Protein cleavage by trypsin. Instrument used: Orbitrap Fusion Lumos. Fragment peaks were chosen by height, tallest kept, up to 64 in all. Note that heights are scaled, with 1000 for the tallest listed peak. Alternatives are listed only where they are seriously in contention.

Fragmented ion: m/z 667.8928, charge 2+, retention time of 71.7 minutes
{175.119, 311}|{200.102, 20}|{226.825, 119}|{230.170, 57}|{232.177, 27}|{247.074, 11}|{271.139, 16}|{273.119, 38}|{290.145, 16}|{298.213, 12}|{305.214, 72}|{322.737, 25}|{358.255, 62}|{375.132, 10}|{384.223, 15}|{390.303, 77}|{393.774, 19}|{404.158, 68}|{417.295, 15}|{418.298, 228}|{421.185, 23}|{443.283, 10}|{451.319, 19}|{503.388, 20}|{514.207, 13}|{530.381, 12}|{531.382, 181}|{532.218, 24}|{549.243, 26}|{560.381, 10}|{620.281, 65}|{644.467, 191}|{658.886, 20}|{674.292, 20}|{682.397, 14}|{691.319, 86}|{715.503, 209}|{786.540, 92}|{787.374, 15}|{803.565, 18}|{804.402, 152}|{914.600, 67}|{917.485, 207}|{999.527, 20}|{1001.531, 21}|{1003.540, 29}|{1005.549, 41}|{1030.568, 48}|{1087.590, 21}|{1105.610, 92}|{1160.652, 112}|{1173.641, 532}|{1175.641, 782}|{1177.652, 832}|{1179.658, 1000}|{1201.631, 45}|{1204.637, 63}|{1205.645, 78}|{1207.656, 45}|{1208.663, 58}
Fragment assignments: y(1) +R at 175.119, y(2) +D at 290.145, y(3) +M at 421.185, y(4) +Q at 549.243, y(5) +A at 620.281, y(6) +A at 691.319, y(7) +L at 804.402, y(8) +I at 917.485, b(1) +(+304.21)-L at 418.298, b(2) +I at 531.382, b(3) +L at 644.467, b(4) +A at 715.503, b(5) +A at 786.540, b(6) +Q at 914.600, y(2)-NH3 at 273.119, y(3)-NH3 at 404.158, y(4)-NH3 at 532.218, y(6)-NH3 at 674.292, y(7)-NH3 at 787.374, a(1) at 390.303, a(2) at 503.388, parent-H2O++ at 658.886, int(AAQ) at 271.139, int(ILA) at 298.213, int(QMD) at 375.132, int(LAAQ) at 384.223, whole tag at 305.214
Suggested sequence: (+304.21)-LILAAQMDR
Probability: 0.99
PTMs: a TMTpro tag on the N-terminus; Formula: C52[13C]7H104N14[15N]2O16S; Calculated mass: 1333.7712 Da; Error: -0.1 ppm; Intensity explained: 35%; Bond coverage: 8 of 8; Measured neutral mass: 1333.771 Da; Order not fixed by the main ion series: none